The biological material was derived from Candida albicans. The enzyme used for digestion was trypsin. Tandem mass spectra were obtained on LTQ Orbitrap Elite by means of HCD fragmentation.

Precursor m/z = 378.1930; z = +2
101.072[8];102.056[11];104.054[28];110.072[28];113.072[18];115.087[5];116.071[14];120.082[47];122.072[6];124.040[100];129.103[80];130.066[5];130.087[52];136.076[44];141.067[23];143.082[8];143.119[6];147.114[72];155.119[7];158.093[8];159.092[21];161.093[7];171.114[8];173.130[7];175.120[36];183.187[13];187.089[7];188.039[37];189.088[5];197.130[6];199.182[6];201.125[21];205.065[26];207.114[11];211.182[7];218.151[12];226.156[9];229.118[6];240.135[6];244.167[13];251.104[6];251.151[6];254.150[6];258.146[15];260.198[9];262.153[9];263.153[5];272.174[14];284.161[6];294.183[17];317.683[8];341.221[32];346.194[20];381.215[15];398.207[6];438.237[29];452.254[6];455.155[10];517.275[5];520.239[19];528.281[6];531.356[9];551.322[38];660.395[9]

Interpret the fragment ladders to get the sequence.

With m/z 378.1930 and charge 2+, the precursor has a neutral mass of 754.371 Da.

y series read C-terminus first; origin at water plus a proton (19.018):
y1 147.114: +128.096 = K
y2 294.183: +147.069 = F
y3 381.215: +87.032 = S
y4 438.237: +57.022 = G
y5 551.322: +113.085 = L/I
Spacing between the final y ion and MH+: 204.06 = a gap that may be G + M(+15.99) (this step gives no order)

These steps get as far as [gap 204.06]LGSFK, leaving the gaps open. L is written for L/I.

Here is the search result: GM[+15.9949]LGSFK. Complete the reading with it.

- GM[+15.9949]: calculated 204.057, observed 204.06
The peptide's calculated mass is 754.368 Da.

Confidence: 99%
Ions assigned:
  104.054 Imm-M
  120.082 Imm-F
  129.103 y1-H2O
  130.087 y1-NH3
  141.067 b2-CH4SO
  147.114 y1
  205.065 b2
  240.135 int LGS-H2O
  254.150 b3-CH4SO
  258.146 int LGS
  294.183 y2
  346.194 precursor-CH4SO++
  381.215 y3
  398.207 b5-CH4SO
  438.237 y4
  551.322 y5